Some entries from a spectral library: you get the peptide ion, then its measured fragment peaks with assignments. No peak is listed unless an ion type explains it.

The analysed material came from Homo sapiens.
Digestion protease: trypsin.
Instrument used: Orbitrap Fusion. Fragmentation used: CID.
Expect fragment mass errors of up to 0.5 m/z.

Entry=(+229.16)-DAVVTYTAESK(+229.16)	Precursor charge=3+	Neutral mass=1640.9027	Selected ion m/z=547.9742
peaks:
376.39 -- 371 y1
377.43 -- 54 y1 13C
440.05 -- 52 b6++
445.45 -- 38 y2-H2O
463.39 -- 242 y2
481.61 -- 169 b7-H2O++
490.61 -- 286 b7++
515.43 -- 46 b3
517.21 -- 999 b8-H2O++
526.12 -- 217 b8++
542.13 -- 107 p-H2O+++
574.39 -- 56 y3-H2O
590.60 -- 341 b9++
592.30 -- 244 y3
593.33 -- 66 y3 13C
633.80 -- 306 b10++
645.35 -- 46 y4-H2O
663.35 -- 77 y4
//
Estimated probability: 99%

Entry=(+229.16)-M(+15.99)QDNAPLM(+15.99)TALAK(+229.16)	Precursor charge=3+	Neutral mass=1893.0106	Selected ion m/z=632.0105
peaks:
358.32 -- 29 y1-H2O
376.37 -- 398 y1
377.44 -- 42 y1 13C
447.43 -- 457 y2
448.41 -- 63 y2 13C
508.37 -- 26 b7++
536.52 -- 126 y8-H2O++
542.47 -- 24 y3-H2O
545.71 -- 104 y8++
560.46 -- 430 y3
561.40 -- 128 y3 13C
581.82 -- 103 b8++
620.36 -- 86 b3
658.96 -- 999 b10-H2O++
668.04 -- 472 b10++
724.64 -- 761 b11++
734.33 -- 26 b4
760.17 -- 726 b12++
805.29 -- 205 b5
806.43 -- 32 b5 13C
//
Estimated probability: 99%